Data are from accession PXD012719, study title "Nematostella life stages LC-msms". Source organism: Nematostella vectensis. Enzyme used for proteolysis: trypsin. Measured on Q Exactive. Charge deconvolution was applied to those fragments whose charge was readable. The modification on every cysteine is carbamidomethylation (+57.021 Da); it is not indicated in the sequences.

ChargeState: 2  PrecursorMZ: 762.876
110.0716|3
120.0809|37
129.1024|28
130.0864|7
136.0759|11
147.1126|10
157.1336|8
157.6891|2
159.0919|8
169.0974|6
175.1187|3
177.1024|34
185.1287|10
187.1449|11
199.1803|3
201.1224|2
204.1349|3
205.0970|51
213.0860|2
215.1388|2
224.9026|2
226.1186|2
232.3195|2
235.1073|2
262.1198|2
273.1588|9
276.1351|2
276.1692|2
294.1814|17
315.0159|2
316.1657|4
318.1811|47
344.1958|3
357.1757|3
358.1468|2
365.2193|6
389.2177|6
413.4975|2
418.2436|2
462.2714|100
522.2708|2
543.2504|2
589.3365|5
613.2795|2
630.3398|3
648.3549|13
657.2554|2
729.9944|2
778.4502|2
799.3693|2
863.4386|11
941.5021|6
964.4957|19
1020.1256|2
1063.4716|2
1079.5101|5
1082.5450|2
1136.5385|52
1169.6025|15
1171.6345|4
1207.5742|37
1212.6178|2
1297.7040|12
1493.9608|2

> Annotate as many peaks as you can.
mz,ion
147.1126,y(1)
294.1814,y(2)
365.2193,y(3)
462.2714,y(4)
648.3549,y(5)
863.4386,y(7)
964.4957,y(8)
1079.5101,y(9)
1136.5385,y(10)
1207.5742,y(11)
205.0970,b(2)
318.1811,b(3)
389.2177,b(4)
129.1024,y(1)-H2O
130.0864,y(1)-NH3
276.1692,y(2)-H2O
543.2504,b(6)-H2O
177.1024,a(2)
157.1336,int. LA-CO
169.0974,int. PA
185.1287,int. LA
316.1657,int. PAF
357.1757,int. LAGD
120.0809,immonium F
159.0919,immonium W

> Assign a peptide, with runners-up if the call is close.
{"GFLAGDTSQWPAFK": "99%"}

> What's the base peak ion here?
Identity of m/z 462.2714: y(4) - the last 4 residues (PAFK), charge 1+.

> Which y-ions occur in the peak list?
y1, y2, y3, y4, y5, y7, y8, y9, y10 and y11.

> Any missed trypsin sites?
None.

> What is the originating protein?
RRM domain-containing protein (NEMVEDRAFT_v1g113484, A7SCN6), residues 251 to 264.